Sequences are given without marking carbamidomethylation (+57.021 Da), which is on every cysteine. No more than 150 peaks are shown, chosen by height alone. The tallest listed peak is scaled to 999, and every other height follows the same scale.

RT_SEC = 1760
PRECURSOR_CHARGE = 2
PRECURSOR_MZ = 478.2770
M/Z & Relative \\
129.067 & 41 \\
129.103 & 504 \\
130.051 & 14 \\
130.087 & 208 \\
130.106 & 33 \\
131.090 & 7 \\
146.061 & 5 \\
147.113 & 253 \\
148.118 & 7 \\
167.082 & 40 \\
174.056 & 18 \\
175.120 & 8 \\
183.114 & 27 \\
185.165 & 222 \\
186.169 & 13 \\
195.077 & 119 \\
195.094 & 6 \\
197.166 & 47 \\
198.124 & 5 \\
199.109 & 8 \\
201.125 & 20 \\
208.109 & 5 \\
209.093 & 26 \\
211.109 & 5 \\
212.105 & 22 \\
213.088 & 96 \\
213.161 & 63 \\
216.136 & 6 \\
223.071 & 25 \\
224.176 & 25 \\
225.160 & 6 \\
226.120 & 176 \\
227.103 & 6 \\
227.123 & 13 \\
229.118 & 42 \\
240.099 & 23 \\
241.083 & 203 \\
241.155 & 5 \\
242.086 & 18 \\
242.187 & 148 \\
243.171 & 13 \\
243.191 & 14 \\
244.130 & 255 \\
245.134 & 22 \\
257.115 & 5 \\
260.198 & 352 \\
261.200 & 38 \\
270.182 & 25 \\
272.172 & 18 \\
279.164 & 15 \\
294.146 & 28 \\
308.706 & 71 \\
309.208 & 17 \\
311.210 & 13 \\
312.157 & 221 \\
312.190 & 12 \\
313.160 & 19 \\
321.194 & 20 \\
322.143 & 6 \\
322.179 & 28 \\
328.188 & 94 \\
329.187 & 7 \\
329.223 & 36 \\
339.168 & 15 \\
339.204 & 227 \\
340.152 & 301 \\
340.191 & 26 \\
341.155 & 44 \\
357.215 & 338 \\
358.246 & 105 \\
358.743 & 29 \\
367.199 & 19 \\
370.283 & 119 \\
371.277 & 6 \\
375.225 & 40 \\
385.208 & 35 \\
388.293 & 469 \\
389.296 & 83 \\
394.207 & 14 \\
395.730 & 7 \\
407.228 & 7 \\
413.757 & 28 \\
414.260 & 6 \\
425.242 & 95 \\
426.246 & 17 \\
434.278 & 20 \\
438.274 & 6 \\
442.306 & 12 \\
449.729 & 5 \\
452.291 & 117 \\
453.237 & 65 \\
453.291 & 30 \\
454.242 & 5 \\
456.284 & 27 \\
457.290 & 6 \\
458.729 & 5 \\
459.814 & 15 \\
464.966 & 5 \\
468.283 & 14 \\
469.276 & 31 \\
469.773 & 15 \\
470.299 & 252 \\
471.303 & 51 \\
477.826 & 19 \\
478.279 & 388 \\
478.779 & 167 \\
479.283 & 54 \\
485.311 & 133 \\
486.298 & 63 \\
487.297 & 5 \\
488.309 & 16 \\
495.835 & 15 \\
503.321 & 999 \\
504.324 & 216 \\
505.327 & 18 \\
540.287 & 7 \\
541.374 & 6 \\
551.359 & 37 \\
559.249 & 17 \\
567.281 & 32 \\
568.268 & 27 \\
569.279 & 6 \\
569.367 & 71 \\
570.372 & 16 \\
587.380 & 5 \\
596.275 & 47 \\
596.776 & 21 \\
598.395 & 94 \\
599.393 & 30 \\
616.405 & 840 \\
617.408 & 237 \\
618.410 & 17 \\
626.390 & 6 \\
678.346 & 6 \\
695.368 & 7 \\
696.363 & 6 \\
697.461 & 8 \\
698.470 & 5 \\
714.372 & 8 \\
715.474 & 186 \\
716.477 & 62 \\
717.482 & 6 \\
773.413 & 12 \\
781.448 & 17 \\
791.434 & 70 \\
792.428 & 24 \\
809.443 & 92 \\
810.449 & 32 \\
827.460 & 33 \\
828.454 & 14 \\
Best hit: (pyro)-QEVIDKLK [0.99]
Mods: cyclisation to pyroglutamate on the N-terminus | Chemical formula: C43H74N10O14 | Share of listed intensity explained: 81% | Bonds covered: 6 of 7 | Measured neutral mass: 954.539 Da | Residues whose order the peaks leave open: Q1-E2
Matched peaks: 129.103 -> y1-H2O, 130.087 -> y1-NH3, 130.106 -> y1-H2O isotope, 131.090 -> y1-NH3 isotope, 147.113 -> y1, 148.118 -> y1 isotope, 185.165 -> VI-CO internal, 186.169 -> VI-CO internal isotope, 201.125 -> EV-CO internal, 211.109 -> EV-H2O internal, 213.088 -> a2, 213.161 -> VI internal, 216.136 -> DK-CO internal, 223.071 -> b2-H2O, 229.118 -> EV internal, 241.083 -> b2, 242.086 -> b2 isotope, 242.187 -> y2-H2O, 243.171 -> y2-NH3, 243.191 -> y2-H2O isotope, 244.130 -> DK internal, 245.134 -> DK internal isotope, 260.198 -> y2, 261.200 -> y2 isotope, 308.706 -> y5^2, 309.208 -> y5^2 isotope, 312.157 -> a3, 313.160 -> a3 isotope, 322.143 -> b3-H2O, 328.188 -> VID internal, 340.152 -> b3, 341.155 -> b3 isotope, 357.215 -> IDK internal, 370.283 -> y3-H2O, 388.293 -> y3, 389.296 -> y3 isotope, 413.757 -> y7-H2O^2, 414.260 -> y7-H2O^2 isotope, 425.242 -> a4, 426.246 -> a4 isotope, 453.237 -> b4, 454.242 -> b4 isotope, 456.284 -> VIDK internal, 457.290 -> VIDK internal isotope, 469.276 -> precursor-H2O^2, 469.773 -> precursor-H2O^2 isotope, 470.299 -> IDKL internal, 471.303 -> IDKL internal isotope, 478.279 -> precursor^2, 478.779 -> precursor^2 isotope, 479.283 -> precursor^2 2nd isotope, 485.311 -> y4-H2O, 486.298 -> y4-NH3, 487.297 -> y4-NH3 isotope, 503.321 -> y4, 504.324 -> y4 isotope, 505.327 -> y4 2nd isotope, 568.268 -> b5, 598.395 -> y5-H2O, 599.393 -> y5-H2O isotope, 616.405 -> y5, 617.408 -> y5 isotope, 618.410 -> y5 2nd isotope, 678.346 -> b6-H2O, 697.461 -> y6-H2O, 698.470 -> y6-H2O isotope, 715.474 -> y6, 716.477 -> y6 isotope, 717.482 -> y6 2nd isotope, 781.448 -> a7, 791.434 -> b7-H2O, 809.443 -> b7, 810.449 -> b7 isotope

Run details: The specimen is from Homo sapiens. enzyme=trypsin. Fragmentation type: HCD.